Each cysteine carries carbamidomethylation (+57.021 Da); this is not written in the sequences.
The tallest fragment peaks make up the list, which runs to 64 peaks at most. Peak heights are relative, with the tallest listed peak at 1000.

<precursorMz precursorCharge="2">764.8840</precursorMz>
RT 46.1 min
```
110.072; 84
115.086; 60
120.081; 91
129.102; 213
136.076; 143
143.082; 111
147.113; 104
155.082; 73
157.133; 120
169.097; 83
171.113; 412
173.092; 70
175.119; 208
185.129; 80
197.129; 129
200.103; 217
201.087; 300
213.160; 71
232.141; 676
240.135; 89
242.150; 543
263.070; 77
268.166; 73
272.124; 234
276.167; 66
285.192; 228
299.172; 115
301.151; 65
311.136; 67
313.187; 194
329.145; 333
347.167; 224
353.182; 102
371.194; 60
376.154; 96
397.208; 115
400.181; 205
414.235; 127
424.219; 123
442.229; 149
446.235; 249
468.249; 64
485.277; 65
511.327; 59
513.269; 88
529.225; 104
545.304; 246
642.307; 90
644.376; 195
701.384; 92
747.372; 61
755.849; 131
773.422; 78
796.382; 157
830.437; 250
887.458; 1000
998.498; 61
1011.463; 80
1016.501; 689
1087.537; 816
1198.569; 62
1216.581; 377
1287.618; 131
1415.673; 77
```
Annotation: {"175.119": "y1", "232.141": "y2", "347.167": "y3", "446.235": "y4", "545.304": "y5", "644.376": "y6", "773.422": "y7", "830.437": "y8", "887.458": "y9", "1016.501": "y10", "1087.537": "y11", "1216.581": "y12", "1287.618": "y13", "1415.673": "y15", "171.113": "b2", "242.150": "b3", "313.187": "b4", "442.229": "b5", "513.269": "b6", "642.307": "b7", "998.498": "y10-H2O", "1198.569": "y12-H2O", "424.219": "b5-H2O", "285.192": "a4", "414.235": "a5", "115.086": "internal AA-CO", "143.082": "internal AA", "173.092": "internal AE-CO", "200.103": "internal GAA", "201.087": "internal AE", "272.124": "internal AAE", "329.145": "internal GAAE", "371.194": "internal VVDG"}
Likeliest peptide: IGAAEAEGGEVVVDGR (0.99)
Modified residues: none | Elemental formula: C63H105N19O25 | Theoretical neutral mass: 1527.7529 Da | Mass error: +0.4 ppm | Bonds covered: 15 of 15 | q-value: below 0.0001 | Taxon: Ectocarpus siliculosus | Neutral mass: 1527.753 Da | Residues whose order the peaks leave open: none

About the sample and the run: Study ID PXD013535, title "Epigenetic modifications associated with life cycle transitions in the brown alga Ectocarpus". The sample was sourced from Ectocarpus siliculosus. Experimental condition: strain: Ec32; material: histones from isolated nuclei; extract: acid-extracted histones, SDS-PAGE gel band, protease digest. Enzyme used for proteolysis: trypsin. Spectra were acquired by HCD fragmentation; the instrument was Q Exactive HF-X.